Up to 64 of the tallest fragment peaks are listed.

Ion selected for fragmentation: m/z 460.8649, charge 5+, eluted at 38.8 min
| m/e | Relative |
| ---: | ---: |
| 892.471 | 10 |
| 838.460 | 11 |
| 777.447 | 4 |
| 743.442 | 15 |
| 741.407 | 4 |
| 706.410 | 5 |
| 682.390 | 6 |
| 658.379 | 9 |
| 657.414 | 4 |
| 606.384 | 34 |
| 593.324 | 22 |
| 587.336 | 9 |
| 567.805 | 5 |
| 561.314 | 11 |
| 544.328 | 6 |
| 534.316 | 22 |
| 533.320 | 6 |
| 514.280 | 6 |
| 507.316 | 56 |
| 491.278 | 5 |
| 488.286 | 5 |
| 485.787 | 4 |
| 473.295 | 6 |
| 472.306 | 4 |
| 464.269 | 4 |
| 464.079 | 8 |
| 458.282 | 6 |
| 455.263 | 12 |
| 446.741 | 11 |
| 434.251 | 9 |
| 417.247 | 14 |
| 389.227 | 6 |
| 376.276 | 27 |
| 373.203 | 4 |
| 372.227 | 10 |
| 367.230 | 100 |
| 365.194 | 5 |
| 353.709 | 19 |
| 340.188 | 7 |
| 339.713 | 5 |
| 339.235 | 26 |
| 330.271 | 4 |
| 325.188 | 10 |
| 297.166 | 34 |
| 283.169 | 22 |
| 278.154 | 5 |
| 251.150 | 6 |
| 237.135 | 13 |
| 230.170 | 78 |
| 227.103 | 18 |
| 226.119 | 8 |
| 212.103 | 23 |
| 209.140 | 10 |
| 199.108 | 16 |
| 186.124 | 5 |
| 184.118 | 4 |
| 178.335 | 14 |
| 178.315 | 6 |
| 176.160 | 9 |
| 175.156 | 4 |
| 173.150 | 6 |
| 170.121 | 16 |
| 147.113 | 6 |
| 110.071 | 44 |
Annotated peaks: imm(H) at 110.071; intact tag at 230.170; int PNL at 325.188; int PEL at 340.188; int NLH at 365.194; y4^2 at 372.227; y1 at 376.276; y6^2 at 485.787; y2 at 507.316; y7^2 at 534.316; int ADK[+229.1629] at 544.328; int PNLHV at 561.314; b8^2 at 567.805; int DK[+229.1629]N at 587.336; y3 at 606.384; int LADK[+229.1629] at 657.414; y4 at 743.442
Leading candidate: HPELADK[+229.1629]NVPNLHVMK[+229.1629]
Certainty: very likely
Modified residues: a TMT 6/10/11-plex tag on K7 and a TMT 6/10/11-plex tag on K16 | Formula: C97[13C]8H172N26[15N]2O27S | Monoisotopic mass: 2299.2877 Da | Error: +0.2 ppm | Cleavages seen: 7 of 15 | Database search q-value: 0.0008

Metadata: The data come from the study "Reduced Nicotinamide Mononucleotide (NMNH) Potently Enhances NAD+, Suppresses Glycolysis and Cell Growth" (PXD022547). The sample comes from Homo sapiens. Sample details: material: cultured cells. The protease here was trypsin. Run on Orbitrap Fusion Lumos, fragmented with HCD.